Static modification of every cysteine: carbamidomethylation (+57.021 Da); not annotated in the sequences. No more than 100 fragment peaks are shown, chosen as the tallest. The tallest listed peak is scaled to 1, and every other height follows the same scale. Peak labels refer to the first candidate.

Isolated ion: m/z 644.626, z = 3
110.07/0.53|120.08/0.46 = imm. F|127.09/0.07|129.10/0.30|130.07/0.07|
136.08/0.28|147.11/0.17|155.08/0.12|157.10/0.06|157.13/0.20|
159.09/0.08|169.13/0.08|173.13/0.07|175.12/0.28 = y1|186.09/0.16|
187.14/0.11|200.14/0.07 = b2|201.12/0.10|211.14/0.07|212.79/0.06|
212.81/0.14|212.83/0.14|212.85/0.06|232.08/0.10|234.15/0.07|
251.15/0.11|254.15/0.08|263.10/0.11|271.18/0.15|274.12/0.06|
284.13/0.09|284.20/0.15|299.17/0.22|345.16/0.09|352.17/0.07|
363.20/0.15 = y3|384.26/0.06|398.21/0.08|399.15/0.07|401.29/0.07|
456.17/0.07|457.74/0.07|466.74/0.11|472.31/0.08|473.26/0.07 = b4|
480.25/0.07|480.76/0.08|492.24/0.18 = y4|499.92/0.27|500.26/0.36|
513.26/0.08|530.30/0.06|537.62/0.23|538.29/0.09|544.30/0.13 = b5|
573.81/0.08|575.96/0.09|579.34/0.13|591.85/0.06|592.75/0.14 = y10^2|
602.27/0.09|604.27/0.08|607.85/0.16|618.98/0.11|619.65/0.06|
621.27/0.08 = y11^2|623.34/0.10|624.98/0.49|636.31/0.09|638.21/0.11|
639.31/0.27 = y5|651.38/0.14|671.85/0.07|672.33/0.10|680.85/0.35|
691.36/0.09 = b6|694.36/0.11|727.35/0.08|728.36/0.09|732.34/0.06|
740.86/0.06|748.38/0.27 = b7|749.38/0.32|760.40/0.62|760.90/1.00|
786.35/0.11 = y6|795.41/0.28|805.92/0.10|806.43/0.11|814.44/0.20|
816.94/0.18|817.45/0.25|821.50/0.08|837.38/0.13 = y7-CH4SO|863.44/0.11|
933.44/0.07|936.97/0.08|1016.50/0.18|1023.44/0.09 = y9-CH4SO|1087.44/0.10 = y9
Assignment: KACIAFGPGEDM[Oxidation]FESTR (99%)
Mods: oxidation on M12
Calculated monoisotopic mass: 1930.8553 Da
Intensity explained: 18%
Bonds covered: 11 of 16
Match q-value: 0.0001
Organism: Danio rerio
Order taken from the database: K1-A2, C3-I4, G9-D11, S15-T16

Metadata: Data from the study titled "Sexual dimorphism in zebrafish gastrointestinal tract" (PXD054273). The origin of the sample is Danio rerio. The sample: material: gastrointestinal tract. Protease: trypsin. Instrument: Q Exactive HF (fragmentation by HCD).